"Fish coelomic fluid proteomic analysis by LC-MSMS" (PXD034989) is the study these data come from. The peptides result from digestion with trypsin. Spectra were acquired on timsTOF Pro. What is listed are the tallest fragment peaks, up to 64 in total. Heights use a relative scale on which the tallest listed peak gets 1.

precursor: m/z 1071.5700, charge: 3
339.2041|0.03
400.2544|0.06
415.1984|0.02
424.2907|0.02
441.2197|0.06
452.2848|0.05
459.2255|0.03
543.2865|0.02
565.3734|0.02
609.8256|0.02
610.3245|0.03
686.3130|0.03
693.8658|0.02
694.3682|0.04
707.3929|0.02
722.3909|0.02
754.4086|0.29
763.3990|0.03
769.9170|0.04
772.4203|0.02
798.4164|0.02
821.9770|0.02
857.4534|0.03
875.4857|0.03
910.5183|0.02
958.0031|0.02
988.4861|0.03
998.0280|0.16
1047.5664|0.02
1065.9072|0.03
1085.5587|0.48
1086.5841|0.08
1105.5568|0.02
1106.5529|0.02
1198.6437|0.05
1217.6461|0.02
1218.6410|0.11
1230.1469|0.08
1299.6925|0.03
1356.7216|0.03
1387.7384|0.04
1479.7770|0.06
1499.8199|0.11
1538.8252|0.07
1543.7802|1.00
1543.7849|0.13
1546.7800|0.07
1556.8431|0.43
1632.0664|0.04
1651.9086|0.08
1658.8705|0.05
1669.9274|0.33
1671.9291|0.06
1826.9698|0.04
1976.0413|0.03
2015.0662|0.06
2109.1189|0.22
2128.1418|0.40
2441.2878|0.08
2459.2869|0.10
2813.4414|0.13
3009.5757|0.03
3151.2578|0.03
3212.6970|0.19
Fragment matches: 339.2041: internal PALG, 400.2544: y4+, 415.1984: internal GLPM[+15.9949], 452.2848: internal PALGL, 459.2255: internal LPM[+15.9949]T, 543.2865: y10++, 609.8256: b12++, 686.3130: internal PSFPEQ, 693.8658: b14++, 694.3682: b14++ iso1, 754.4086: y7+, 763.3990: y14-H2O++, 769.9170: b16-H2O++, 857.4534: y16++, 875.4857: b18-NH3++, 988.4861: b10-H2O+, 998.0280: y19++, 1065.9072: p-NH3+++, 1085.5587: y10+, 1105.5568: b11+, 1106.5529: b11+ iso1, 1198.6437: y11+, 1218.6410: b12+, 1230.1469: b24++, 1299.6925: y12+, 1479.7770: y14-CH4SO+, 1499.8199: b15+, 1538.8252: b16-H2O+, 1543.7802: y14+, 1556.8431: b16+, 1651.9086: b17-H2O+, 1669.9274: b17+, 1826.9698: y17+, 2015.0662: b20+, 2128.1418: b21+, 2441.2878: b24-H2O+, 2459.2869: b24+, 2813.4414: b27+, 3009.5757: b29+, 3212.6970: p+
Peptide call: STHPPQGTVTVLPALGLPM[+15.9949]TLPSFPEQPVGK (prob. 90%)
Modified residues: oxidation on M19
Calculated monoisotopic mass: 3211.6951 Da
Mass error: -2.2 ppm
Intensity explained: 82%
Cleavages seen: 12 of 30
Measured neutral mass: 3211.688 Da